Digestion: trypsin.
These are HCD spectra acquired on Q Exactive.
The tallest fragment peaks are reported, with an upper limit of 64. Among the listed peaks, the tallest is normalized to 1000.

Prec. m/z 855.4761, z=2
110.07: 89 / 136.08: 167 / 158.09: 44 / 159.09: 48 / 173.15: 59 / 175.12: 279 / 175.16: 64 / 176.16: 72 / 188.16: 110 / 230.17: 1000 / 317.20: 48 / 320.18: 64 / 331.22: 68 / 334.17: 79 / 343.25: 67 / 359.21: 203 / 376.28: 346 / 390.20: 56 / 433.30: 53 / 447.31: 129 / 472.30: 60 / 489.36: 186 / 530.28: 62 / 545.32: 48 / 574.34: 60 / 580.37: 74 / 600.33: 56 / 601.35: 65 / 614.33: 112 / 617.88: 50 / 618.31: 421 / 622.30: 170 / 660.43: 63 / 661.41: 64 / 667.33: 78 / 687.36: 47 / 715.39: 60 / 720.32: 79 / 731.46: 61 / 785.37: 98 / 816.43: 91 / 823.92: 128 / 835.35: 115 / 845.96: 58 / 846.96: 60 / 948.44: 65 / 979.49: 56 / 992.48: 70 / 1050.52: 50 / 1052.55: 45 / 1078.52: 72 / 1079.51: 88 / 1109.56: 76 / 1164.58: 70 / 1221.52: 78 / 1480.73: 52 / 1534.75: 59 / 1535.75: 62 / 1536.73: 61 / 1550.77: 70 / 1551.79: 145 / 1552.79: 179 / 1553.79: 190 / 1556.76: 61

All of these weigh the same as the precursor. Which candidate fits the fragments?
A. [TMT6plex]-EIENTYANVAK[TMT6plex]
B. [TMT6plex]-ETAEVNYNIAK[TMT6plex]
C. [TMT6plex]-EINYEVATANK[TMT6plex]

A.

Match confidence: 0.99
What each peak is: 136.08 -> immonium Y, 230.17 -> intact tag, 331.22 -> a1, 359.21 -> b1, 376.28 -> y1, 447.31 -> y2, 472.30 -> b2, 601.35 -> b3, 660.43 -> y4, 715.39 -> b4, 731.46 -> y5, 816.43 -> b5, 846.96 -> p-17(2+), 979.49 -> b6, 1050.52 -> b7, 1164.58 -> b8